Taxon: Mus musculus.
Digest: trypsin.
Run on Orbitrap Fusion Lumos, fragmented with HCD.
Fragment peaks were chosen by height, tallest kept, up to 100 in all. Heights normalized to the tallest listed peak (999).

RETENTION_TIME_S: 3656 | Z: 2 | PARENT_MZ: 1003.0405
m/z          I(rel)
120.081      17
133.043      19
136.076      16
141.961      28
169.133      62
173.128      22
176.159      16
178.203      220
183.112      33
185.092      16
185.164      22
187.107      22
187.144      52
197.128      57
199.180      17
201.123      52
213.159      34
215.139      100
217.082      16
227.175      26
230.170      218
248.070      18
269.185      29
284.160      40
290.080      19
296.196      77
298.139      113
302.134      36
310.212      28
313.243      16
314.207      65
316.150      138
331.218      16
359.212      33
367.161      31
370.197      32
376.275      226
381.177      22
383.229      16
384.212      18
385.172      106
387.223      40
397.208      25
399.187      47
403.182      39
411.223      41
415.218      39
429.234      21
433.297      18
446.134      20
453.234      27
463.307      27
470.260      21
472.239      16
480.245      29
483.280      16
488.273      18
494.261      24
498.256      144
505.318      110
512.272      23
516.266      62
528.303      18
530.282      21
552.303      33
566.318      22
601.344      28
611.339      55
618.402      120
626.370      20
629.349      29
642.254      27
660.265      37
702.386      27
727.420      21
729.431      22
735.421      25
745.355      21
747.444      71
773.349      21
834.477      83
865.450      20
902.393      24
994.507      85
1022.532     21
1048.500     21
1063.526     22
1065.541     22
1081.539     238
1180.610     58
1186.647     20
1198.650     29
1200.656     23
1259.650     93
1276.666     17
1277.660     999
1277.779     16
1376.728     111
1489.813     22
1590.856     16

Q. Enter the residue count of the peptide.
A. Peptide length = 16 residues.

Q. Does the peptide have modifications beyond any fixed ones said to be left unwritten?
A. Yes (carbamidomethylation on C11 and a TMT 6/10/11-plex tag on K16).

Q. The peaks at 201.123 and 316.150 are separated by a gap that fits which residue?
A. Peak-to-peak difference 115.027; matches aspartate (D), residue mass 115.027.

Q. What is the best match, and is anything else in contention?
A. LSDVTLVPVSC[Carbamidomethyl]SELEK[TMT6plex], 0.99

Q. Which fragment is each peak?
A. 133.043 = imm. C(cam), 169.133 = internal VP-CO, 173.128 = a2, 183.112 = b2-H2O, 185.164 = internal LV-CO, 187.107 = internal VS, 187.144 = internal TL-CO, 197.128 = internal VP, 201.123 = b2, 213.159 = internal LV, 215.139 = internal TL, 217.082 = internal SE, 230.170 = tag ion, 248.070 = internal SC[Carbamidomethyl], 284.160 = internal PVS, 296.196 = internal VPV, 298.139 = b3-H2O, 302.134 = internal SDV, 310.212 = internal LVP, 314.207 = internal VTL, 316.150 = b3, 376.275 = y1, 383.229 = internal VPVS, 387.223 = a4, 397.208 = b4-H2O, 403.182 = internal SDVT, 415.218 = b4, 429.234 = internal DVTL, 488.273 = a5, 498.256 = b5-H2O, 505.318 = y2, 516.266 = b5, 611.339 = b6-H2O, 618.402 = y3, 629.349 = b6, 660.265 = internal PVSC[Carbamidomethyl]SE, 729.431 = y4-H2O, 747.444 = y4, 834.477 = y5, 994.507 = y6, 1063.526 = y7-H2O, 1081.539 = y7, 1180.610 = y8, 1259.650 = y9-H2O, 1277.660 = y9, 1376.728 = y10, 1489.813 = y11, 1590.856 = y12